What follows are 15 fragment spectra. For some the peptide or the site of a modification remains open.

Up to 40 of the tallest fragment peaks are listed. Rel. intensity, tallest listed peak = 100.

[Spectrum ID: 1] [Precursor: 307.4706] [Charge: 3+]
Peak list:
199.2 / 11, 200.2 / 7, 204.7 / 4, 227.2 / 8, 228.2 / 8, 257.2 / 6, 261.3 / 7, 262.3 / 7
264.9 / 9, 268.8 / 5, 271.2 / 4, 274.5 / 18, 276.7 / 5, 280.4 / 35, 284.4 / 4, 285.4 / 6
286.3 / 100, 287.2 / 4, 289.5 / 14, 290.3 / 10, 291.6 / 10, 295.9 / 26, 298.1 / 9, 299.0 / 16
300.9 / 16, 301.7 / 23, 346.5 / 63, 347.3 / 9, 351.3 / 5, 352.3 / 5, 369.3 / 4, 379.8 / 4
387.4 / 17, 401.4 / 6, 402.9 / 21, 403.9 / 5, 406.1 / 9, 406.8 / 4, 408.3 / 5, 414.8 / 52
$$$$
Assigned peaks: -
Call: none found
Precursor neutral mass: 919.390 Da

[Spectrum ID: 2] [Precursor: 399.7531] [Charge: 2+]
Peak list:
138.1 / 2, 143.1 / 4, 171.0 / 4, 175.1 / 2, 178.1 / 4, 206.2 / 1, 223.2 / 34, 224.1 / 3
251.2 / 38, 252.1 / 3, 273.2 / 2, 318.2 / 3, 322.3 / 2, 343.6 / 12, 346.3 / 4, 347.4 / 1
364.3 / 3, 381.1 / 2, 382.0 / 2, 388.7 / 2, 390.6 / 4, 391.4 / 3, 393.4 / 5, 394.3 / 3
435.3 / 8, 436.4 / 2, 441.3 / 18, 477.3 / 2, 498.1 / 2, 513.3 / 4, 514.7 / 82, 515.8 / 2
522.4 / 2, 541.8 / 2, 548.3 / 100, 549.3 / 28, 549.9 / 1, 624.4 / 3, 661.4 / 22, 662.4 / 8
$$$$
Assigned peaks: -
Call: no confident match
Precursor neutral mass: 797.492 Da

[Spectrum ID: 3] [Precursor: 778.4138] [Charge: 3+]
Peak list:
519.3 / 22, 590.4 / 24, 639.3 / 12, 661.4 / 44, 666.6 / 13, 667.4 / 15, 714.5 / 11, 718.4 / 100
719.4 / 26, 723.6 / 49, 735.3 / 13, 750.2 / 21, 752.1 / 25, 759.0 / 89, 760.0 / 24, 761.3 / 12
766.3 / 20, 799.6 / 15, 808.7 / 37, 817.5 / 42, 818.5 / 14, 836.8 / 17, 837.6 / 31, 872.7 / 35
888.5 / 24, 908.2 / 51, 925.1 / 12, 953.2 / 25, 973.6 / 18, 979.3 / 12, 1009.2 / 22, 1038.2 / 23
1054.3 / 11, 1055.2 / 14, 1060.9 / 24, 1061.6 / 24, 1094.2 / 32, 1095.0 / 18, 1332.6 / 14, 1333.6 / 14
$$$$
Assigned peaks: -
Call: not identified
Precursor neutral mass: 2332.220 Da

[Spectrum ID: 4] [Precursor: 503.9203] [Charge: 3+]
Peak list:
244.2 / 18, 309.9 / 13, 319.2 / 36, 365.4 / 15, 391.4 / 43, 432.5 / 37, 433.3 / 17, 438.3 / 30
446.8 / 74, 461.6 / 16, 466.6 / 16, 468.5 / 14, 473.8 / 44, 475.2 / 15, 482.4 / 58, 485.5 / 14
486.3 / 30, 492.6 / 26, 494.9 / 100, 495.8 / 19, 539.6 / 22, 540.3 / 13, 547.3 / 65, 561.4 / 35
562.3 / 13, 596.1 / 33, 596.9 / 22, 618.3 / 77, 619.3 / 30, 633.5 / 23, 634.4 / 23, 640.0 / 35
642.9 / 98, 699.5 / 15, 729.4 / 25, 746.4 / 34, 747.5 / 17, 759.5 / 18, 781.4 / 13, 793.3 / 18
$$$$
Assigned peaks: -
Call: no confident match
Precursor neutral mass: 1508.739 Da

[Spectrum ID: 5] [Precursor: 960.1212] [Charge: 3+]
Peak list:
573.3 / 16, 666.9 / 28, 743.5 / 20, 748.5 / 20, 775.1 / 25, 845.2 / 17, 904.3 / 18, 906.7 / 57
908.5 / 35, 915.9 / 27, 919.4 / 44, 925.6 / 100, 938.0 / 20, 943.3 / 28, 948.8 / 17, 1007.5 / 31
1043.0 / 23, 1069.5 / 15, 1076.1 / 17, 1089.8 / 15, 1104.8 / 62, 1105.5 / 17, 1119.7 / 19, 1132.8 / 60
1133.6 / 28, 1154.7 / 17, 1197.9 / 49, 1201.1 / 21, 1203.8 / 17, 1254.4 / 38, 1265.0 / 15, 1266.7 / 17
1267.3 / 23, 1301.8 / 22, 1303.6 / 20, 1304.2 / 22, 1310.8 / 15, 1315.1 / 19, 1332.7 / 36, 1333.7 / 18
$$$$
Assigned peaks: -
Call: unknown
Precursor neutral mass: 2877.342 Da

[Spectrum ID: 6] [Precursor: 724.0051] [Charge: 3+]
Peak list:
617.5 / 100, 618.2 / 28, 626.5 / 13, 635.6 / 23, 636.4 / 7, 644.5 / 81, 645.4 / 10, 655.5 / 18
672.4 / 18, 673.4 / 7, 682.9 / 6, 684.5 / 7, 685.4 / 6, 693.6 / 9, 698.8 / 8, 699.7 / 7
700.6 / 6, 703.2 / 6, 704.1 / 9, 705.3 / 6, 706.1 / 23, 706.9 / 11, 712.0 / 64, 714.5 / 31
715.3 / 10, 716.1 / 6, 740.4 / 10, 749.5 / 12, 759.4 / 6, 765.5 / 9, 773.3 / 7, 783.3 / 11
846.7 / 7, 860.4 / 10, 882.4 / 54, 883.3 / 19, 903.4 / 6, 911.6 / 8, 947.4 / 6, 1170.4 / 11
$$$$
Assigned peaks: -
Call: no peptide assigned
Precursor neutral mass: 2168.993 Da

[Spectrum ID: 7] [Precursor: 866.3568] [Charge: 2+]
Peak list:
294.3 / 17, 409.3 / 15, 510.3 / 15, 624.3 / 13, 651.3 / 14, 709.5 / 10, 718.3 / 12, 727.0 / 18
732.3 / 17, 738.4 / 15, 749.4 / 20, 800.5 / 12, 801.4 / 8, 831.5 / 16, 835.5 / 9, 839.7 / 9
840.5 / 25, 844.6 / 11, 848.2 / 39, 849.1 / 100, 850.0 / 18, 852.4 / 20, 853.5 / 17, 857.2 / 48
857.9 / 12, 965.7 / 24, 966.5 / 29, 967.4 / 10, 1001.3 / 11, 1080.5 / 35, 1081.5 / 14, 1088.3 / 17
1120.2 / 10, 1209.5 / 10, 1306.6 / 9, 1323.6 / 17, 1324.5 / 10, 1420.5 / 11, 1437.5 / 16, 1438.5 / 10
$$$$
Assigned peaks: -
Call: unknown
Precursor neutral mass: 1730.699 Da

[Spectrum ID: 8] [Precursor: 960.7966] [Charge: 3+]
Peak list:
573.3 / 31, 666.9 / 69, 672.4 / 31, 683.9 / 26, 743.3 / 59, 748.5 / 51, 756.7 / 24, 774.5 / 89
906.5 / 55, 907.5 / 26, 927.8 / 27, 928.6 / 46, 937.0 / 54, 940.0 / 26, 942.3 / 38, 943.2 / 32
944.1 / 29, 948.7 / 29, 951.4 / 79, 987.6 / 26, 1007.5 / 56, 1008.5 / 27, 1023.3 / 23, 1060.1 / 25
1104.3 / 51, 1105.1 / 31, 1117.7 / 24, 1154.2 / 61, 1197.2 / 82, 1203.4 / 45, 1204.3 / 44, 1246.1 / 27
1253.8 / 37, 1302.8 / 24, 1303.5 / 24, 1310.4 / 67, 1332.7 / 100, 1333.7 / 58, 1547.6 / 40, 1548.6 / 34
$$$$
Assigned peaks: -
Call: no reliable match
Precursor neutral mass: 2879.368 Da

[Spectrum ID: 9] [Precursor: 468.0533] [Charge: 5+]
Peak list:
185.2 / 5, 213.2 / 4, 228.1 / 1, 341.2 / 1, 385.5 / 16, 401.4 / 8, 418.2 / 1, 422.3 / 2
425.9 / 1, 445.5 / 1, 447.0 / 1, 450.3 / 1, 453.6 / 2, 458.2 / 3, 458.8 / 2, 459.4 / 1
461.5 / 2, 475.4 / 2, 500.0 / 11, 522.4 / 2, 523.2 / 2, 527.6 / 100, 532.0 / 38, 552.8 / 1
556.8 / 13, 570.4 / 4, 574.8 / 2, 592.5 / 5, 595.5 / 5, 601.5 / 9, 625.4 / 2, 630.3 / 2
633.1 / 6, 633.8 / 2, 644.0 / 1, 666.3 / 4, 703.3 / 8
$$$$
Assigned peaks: -
Call: no reliable match
Precursor neutral mass: 2335.230 Da

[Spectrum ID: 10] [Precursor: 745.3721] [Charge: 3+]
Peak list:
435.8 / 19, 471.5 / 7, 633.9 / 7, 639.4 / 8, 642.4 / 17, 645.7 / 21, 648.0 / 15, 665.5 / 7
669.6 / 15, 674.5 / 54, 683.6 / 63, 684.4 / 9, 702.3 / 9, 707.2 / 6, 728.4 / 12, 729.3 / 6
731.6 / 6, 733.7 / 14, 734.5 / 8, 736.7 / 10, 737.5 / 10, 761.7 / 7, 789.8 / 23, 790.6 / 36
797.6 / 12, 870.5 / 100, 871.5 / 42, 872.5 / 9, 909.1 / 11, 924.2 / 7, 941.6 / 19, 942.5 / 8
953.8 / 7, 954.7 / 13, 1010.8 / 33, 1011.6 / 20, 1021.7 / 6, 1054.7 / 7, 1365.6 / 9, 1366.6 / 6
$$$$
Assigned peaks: -
Call: no peptide assigned
Precursor neutral mass: 2233.094 Da

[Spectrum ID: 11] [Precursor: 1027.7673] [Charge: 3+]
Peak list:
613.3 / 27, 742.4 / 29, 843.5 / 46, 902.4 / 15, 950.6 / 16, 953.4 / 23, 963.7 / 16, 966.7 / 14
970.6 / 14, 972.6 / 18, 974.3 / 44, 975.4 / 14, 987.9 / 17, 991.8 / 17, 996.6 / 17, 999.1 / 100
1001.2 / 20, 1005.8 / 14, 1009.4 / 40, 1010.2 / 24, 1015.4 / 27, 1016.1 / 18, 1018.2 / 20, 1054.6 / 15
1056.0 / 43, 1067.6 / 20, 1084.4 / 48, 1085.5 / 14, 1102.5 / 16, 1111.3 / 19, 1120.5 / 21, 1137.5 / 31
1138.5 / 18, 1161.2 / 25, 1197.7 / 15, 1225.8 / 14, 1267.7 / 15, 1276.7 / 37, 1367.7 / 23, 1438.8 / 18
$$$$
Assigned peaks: -
Call: no peptide assigned
Precursor neutral mass: 3080.280 Da

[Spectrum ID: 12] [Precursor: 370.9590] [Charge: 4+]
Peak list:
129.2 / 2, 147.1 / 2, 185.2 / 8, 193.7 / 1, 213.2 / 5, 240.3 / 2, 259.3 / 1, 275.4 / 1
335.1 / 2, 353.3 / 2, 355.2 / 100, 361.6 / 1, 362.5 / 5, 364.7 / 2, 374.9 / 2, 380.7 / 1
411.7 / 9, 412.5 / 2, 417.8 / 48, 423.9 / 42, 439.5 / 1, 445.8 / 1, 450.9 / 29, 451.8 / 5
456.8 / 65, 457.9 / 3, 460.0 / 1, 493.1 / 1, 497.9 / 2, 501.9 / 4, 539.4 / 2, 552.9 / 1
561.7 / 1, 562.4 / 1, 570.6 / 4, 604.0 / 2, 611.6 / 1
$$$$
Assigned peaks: -
Call: not identified
Precursor neutral mass: 1479.807 Da

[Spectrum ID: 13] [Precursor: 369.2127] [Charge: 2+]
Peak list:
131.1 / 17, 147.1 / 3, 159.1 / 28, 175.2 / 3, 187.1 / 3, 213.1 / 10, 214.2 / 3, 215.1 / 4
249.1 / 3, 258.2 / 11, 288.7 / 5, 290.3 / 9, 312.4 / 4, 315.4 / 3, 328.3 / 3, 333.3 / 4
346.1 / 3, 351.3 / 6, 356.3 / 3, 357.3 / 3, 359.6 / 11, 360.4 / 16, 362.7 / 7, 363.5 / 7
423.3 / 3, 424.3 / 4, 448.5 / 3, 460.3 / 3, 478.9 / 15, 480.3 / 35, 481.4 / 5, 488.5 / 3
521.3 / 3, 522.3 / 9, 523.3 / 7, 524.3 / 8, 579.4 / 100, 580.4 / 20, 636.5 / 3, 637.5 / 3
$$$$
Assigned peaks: 131.1 [a2], 147.1 [y1], 159.1 [b2], 258.2 [b3], 290.3 [y5^2], 357.3 [b4], 360.4 [parent-H2O^2], 480.3 [y4], 481.4 [y4 isotope], 579.4 [y5], 580.4 [y5 isotope]
Call: SAVVSFK
Probability: 0.55
Runners-up: anything else - 0.45
Precursor neutral mass: 736.411 Da

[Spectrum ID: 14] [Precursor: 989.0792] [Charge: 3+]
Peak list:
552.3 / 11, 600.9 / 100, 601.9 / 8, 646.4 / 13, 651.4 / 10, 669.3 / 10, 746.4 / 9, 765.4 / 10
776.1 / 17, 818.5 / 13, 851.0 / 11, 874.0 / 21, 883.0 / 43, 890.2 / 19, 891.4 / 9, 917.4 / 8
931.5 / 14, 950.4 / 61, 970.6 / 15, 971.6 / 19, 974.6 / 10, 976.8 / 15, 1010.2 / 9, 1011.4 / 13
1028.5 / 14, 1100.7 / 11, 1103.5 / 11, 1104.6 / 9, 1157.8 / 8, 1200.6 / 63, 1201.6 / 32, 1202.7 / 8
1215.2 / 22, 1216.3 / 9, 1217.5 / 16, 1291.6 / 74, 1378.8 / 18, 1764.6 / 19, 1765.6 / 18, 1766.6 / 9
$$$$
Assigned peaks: -
Call: not identified
Precursor neutral mass: 2964.216 Da

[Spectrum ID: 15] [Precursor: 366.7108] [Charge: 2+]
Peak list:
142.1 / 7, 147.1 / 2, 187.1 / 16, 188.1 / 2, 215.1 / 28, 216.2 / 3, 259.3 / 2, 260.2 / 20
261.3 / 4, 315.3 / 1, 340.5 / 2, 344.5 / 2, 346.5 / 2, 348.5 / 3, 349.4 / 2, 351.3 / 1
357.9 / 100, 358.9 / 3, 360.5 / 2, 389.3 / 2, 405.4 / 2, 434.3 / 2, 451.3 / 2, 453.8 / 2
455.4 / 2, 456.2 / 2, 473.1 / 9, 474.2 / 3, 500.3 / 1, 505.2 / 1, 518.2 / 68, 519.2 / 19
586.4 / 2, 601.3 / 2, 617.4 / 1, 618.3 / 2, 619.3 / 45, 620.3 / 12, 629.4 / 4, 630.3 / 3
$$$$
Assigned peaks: -
Call: unidentified
Precursor neutral mass: 731.407 Da

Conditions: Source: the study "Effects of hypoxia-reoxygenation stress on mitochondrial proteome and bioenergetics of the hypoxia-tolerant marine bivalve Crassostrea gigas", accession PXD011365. Origin (species): Magallana gigas. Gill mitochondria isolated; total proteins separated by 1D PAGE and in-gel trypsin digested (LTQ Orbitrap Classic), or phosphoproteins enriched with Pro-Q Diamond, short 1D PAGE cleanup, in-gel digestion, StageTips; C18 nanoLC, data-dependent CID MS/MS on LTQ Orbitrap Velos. The peptides come from proteins digested with trypsin. Fragment tolerance: 0.5 m/z.